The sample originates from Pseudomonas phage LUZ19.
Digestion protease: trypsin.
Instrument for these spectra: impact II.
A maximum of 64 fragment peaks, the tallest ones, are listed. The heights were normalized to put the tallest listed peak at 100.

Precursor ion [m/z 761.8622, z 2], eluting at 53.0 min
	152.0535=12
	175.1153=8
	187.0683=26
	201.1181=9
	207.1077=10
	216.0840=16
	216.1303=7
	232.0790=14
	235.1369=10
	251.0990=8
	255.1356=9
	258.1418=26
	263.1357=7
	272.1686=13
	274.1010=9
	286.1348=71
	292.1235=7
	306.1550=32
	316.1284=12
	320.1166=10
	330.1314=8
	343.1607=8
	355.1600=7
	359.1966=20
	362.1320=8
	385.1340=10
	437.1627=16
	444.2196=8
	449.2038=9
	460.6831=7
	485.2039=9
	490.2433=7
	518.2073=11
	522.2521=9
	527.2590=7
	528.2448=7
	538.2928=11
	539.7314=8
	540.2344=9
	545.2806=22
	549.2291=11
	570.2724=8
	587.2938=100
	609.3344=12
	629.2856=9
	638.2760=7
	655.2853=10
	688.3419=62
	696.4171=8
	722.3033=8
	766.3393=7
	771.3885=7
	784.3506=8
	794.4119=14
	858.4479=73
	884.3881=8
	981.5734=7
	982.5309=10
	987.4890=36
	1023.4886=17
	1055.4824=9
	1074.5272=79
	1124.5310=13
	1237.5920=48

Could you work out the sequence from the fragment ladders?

Precursor record: m/z 761.8622 | charge 2+ | neutral mass 1521.710 Da.

From a start of water plus a proton (19.018), the y ions read from the C-terminal end:
y2 272.1686: +253.1508 = tentatively P + R, order unknown
y3 359.1966: +87.0280 = S
y4 490.2433: +131.0467 = M
y5 587.2938: +97.0505 = P
y6 688.3419: +101.0481 = T
y8 858.4479: +170.1060 = tentatively A + V, or G + L/I, order unknown
y9 987.4890: +129.0411 = E
y10 1074.5272: +87.0382 = S
y11 1237.5920: +163.0648 = Y
End of the y ladder to MH+: 285.13 = tentatively E + R, order unknown

b ladder, read from the N-terminal end, beginning with a proton (1.007):
b(n) 187.0683: +186.0610 = tentatively W, or A + D, or E + G, order unknown
b(n) 286.1348: +99.0665 = V
b(n) 449.2038: +163.0690 = Y
b(n) 722.3033: +273.0995 = tentatively C(+57.02) + L/I, or S + W, order unknown

The complement of y 858.4479 lies 57.03 from b 722.3033: G
The complement of y 688.3419 lies 113.08 from b 722.3033: L/I

The steps fix {186.0610}VYSEGLTPMS{253.1508}, where a mass stands for residues that they leave open. Any L could be I.

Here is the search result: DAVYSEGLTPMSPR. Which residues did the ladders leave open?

DA accounts for the 186.0610 gap (calc. 186.064).
PR accounts for the 253.1508 gap (calc. 253.154).
The peptide's calculated mass is 1521.713 Da.

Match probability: 99%
Fragment matches: 187.0683 b2+, 258.1418 a3+, 263.1357 internal-VY, 272.1686 y2+, 274.1010 internal-SEG, 286.1348 b3+, 359.1966 y3+, 437.1627 internal-YSEG, 449.2038 b4+, 490.2433 y4+, 570.2724 y5-NH3+, 587.2938 y5+, 688.3419 y6+, 722.3033 b7+, 858.4479 y8+, 987.4890 y9+, 1074.5272 y10+, 1237.5920 y11+